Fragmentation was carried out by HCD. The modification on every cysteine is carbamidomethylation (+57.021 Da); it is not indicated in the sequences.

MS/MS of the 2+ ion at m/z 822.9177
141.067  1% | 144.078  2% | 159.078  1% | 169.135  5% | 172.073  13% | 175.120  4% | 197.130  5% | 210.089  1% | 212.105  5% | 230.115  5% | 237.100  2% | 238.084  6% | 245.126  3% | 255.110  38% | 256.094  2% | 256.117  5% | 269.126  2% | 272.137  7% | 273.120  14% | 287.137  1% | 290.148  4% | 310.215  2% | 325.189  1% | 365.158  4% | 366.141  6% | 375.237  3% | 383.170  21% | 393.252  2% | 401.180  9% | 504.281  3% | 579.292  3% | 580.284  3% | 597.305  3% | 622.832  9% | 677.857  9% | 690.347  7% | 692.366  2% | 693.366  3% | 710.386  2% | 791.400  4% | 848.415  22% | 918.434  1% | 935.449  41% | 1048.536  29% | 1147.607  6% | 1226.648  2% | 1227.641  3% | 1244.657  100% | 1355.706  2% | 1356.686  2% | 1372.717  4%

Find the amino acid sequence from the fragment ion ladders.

The uncharged mass of the precursor at m/z 822.9177 (2+) is 1643.821 Da.

y ladder, read from the C-terminal end, beginning with water plus a proton (19.018):
y1 175.120: +156.102 = R
y3 375.237: +200.117 = maybe L/I + S, or T + V; order not shown
y4 504.281: +129.044 = E
y ion 690.347: +186.066 = maybe W, or A + D, or E + G; order not shown
y ion 791.400: +101.053 = T
y ion 848.415: +57.015 = G
y ion 935.449: +87.034 = S
y ion 1048.536: +113.087 = L/I
y ion 1147.607: +99.071 = V
y ion 1244.657: +97.050 = P
y ion 1372.717: +128.060 = Q
Spacing between the final y ion and MH+: 272.11 = an unread stretch

b series, read from the N-terminus, beginning at a proton (1.007):
b2 172.073: +171.066 = maybe G + N; order not shown
b3 273.120: +101.047 = T
b4 401.180: +128.060 = Q
b6 597.305: +196.125 = maybe P + V; order not shown
b7 710.386: +113.081 = L/I

So far the sequence reads [gap 171.066]TQPVLSGT[gap 186.066]E[gap 200.117]R, with masses in place of the unread parts. L is written for L/I.

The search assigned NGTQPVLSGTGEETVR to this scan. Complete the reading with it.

NG weighs 171.064, for the gap of 171.066.
GE weighs 186.064, for the gap of 186.066.
TV weighs 200.116, for the gap of 200.117.
The peptide's calculated mass is 1643.811 Da.

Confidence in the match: 99%
Peak assignments:
  141.067 GT-H2O internal
  144.078 a(2)
  159.078 GT internal
  169.135 PV-CO internal
  172.073 b(2)
  175.120 y(1)
  197.130 PV internal
  212.105 TQ-H2O internal
  230.115 TQ internal
  245.126 a(3)
  255.110 b(3)-H2O
  256.094 b(3)-NH3
  269.126 GTQ-H2O internal
  273.120 b(3)
  287.137 GTQ internal
  310.215 PVL internal
  325.189 QPV internal
  375.237 y(3)
  383.170 b(4)-H2O
  401.180 b(4)
  504.281 y(4)
  579.292 b(6)-H2O
  597.305 b(6)
  622.832 y(12)^2
  677.857 y(13)-H2O^2
  690.347 y(6)
  693.366 b(7)-NH3
  710.386 b(7)
  791.400 y(7)
  848.415 y(8)
  935.449 y(9)
  1048.536 y(10)
  1147.607 y(11)
  1226.648 y(12)-H2O
  1227.641 y(12)-NH3
  1244.657 y(12)
  1372.717 y(13)